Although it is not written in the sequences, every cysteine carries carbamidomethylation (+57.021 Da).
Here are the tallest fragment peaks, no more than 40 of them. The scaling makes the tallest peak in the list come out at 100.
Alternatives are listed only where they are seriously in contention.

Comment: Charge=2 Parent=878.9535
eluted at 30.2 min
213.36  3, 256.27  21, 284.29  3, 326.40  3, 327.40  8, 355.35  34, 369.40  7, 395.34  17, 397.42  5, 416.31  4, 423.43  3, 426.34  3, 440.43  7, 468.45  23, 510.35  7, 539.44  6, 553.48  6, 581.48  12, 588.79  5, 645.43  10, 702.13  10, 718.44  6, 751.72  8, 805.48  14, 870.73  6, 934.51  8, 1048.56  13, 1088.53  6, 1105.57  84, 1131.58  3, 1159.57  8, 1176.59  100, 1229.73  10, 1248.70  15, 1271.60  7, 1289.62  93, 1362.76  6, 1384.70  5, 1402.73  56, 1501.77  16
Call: AAIVILAGNESHADYGR
Confidence in the match: firm, 99%
Lower-ranked matches: none
Calculated monoisotopic mass: 1755.8904 Da | Error: +1.2 ppm | Observed mass: 1755.892 Da | Order not shown by the fragments: A1-I3, H12-A13, Y15-R17
Annotated peaks: 256.27 is b_3+ | 327.40 is a_4+ | 355.35 is b_4+ | 395.34 is y_3+ | 440.43 is a_5+ | 468.45 is b_5+ | 510.35 is y_4+ | 581.48 is b_6+ | 645.43 is y_12++ | 702.13 is y_13++ | 718.44 is y_6+ | 751.72 is y_14++ | 805.48 is y_7+ | 934.51 is y_8+ | 1048.56 is y_9+ | 1088.53 is y_10-NH3+ | 1105.57 is y_10+ | 1159.57 is y_11-NH3+ | 1176.59 is y_11+ | 1229.73 is b_13-H2O+ | 1271.60 is y_12-H2O+ | 1289.62 is y_12+ | 1362.76 is b_14+ | 1384.70 is y_13-H2O+ | 1402.73 is y_13+ | 1501.77 is y_14+

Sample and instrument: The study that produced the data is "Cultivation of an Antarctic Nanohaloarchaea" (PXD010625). Sample conditions: run type: fraction series; organism: Candidatus Nanohaloarchaeum antarcticus with Halorubrum lacusprofundi (enrichment co-culture); material: cells (whole cell protein extract); extract: SDS-PAGE gel slice, in-gel trypsin digest; fraction: gel slice below 52 kDa. Enzymatic digestion was performed using trypsin. Run on Orbitrap Fusion Lumos. Fragment m/z values are accurate only to about 0.5.